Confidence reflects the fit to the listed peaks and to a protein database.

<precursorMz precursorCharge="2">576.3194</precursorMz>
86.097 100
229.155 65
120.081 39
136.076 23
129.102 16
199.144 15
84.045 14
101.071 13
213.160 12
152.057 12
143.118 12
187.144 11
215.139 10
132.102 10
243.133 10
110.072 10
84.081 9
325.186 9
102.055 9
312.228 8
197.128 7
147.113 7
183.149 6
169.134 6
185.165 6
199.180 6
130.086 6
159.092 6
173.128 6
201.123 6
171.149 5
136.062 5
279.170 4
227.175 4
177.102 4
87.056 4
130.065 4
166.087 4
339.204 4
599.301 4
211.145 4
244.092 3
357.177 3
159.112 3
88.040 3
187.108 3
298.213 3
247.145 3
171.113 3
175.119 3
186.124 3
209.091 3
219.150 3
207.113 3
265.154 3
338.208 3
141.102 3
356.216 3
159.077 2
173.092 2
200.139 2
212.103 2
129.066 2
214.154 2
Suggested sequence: ELLENPVQPI
Est. probability: 95%
Formula: C52H86N12O17
Calculated monoisotopic mass: 1150.6234 Da
Error: +0.7 ppm
Protein: Talin-1 (Tln1, P26039)
Position in protein: 1375-1384
Species: Mus musculus
Precursor neutral mass: 1150.624 Da
Peptide ends: one end was not made by the enzyme
Stretches of unproven order: E1-L2, E4-N5, P6-Q8
Labelled peaks: 86.097: imm L/I; 229.155: y2; 84.045: imm E-18; 101.071: imm Q; 215.139: a2; 132.102: y1; 243.133: b2; 325.186: int(PVQ); 102.055: a1; 87.056: imm N; 339.204: y3-18; 599.301: b5; 211.145: y2-18; 357.177: int(LEN); 338.208: b3-18; 356.216: b3

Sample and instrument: Biological source: Mus musculus. Sample conditions: strain: NOD; material: pancreatic islets. Proteins were digested with trypsin. Which instrument? timsTOF. Processing: isotope clusters collapsed and converted to charge 1; other peaks left as measured.